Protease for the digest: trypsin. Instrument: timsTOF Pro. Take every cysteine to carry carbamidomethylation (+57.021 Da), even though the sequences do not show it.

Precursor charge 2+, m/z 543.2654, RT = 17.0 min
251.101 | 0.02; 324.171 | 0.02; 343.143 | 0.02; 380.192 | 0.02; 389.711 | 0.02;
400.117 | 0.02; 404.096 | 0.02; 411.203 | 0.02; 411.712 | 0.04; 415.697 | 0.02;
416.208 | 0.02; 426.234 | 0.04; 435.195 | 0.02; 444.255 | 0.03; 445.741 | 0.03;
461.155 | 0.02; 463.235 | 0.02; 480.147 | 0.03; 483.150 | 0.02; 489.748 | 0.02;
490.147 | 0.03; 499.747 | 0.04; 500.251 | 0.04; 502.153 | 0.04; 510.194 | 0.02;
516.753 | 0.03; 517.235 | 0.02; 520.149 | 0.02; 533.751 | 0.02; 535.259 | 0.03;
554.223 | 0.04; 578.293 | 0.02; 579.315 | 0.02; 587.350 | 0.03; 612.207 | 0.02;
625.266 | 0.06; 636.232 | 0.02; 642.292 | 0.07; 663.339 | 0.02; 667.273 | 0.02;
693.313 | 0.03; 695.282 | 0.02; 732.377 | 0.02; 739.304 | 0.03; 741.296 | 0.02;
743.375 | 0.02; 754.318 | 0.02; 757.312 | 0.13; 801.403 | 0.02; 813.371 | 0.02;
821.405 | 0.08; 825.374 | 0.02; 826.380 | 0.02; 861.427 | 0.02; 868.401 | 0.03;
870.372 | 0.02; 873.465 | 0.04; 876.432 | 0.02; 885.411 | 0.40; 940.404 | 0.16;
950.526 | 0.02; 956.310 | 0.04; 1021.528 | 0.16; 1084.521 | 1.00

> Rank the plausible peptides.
{"SLKDYM(+15.99)ANK": "secure, 99%"}

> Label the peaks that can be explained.
426.234 [b4-H2O]; 499.747 [y8 2+]; 500.251 [y8 2+ iso1]; 554.223 [internal-KDYM(+15.99)]; 625.266 [y5-NH3]; 642.292 [y5]; 693.313 [y6-CH4SO]; 739.304 [y6-H2O]; 757.312 [y6]; 821.405 [y7-CH4SO]; 825.374 [b7]; 885.411 [y7]

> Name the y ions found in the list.
y5, y6, y7 and y8.

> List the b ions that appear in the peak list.
b7.

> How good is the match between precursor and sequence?
The theoretical value, m/z 543.2684, yields a relative error of -5.6 ppm.